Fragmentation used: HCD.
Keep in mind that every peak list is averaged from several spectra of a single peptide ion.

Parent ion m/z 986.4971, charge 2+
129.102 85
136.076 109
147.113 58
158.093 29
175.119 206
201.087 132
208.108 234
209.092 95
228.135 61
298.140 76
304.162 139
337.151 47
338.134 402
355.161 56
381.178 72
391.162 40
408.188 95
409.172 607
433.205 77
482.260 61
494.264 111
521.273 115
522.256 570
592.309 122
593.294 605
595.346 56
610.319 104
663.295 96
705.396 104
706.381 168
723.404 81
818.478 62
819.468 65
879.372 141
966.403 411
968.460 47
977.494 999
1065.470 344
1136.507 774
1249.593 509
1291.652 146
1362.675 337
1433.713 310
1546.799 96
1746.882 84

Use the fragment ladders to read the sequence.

The precursor m/z of 986.4971 at charge 2+ translates to a neutral mass of 1970.980 Da.

The y-ion series, read from the C-terminus, with a start of 19.018 (water plus a proton):
y1 175.119: +156.101 = R
y2 304.162: +129.043 = E
y3 433.205: +129.043 = E
y5 663.295: +230.090 = a gap that could be E + T, or M + V
y7 879.372: +216.077 = a gap that could be C + L/I, or D + T, or E + S
y8 966.403: +87.031 = S
y9 1065.470: +99.067 = V
y10 1136.507: +71.037 = A
y11 1249.593: +113.086 = L/I
y12 1362.675: +113.082 = L/I
y13 1433.713: +71.038 = A
y14 1546.799: +113.086 = L/I
y16 1746.882: +200.083 = a gap that could be A + E
Last y ion to whole peptide (MH+): 225.10 = a gap that could be P + Q

From the N-terminus, the b series, with one proton (1.007) as its origin:
b? 355.161: +354.154 = an open gap
b? 610.319: +255.158 = a gap that could be R + V
b? 723.404: +113.085 = L/I

From b 355.161, y 1746.882 and the neutral mass: 129.05 = E
From b 355.161, y 1546.799 and the neutral mass: 71.03 = A

Partial sequence: {225.10}EALALLAVS{216.077}{230.090}EER. Any L could be I.

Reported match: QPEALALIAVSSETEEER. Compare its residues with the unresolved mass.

225.10 = QP (calculated 225.111)
216.077 = SE (calculated 216.075)
230.090 = TE (calculated 230.090)
Calculated mass 1970.980 Da; observed 1970.980 Da.

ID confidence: 99%
What each peak is: precursor-H2O^2+ (977.494), y10 (1136.507), b4-NH3 (409.172), b6-NH3 (593.294), b5-NH3 (522.256), y11 (1249.593), y8 (966.403), b3-NH3 (338.134), y9 (1065.470), y12 (1362.675), y13 (1433.713), b2-H2O (208.108), y1 (175.119), b7-NH3 (706.381), y7 (879.372), y2 (304.162), int EA (201.087), b6-H2O (592.309), b5-H2O (521.273), b6 (610.319), b7-H2O (705.396), y5 (663.295), y14 (1546.799), b4-H2O (408.188), b2-NH3 (209.092), y16 (1746.882), b7 (723.404), y3 (433.205), int PEA (298.140), b8-NH3 (819.468), b8-H2O (818.478), int PEALA (482.260), b3 (355.161), int PEALAL (595.346), b3-H2O (337.151), y1-NH3 (158.093)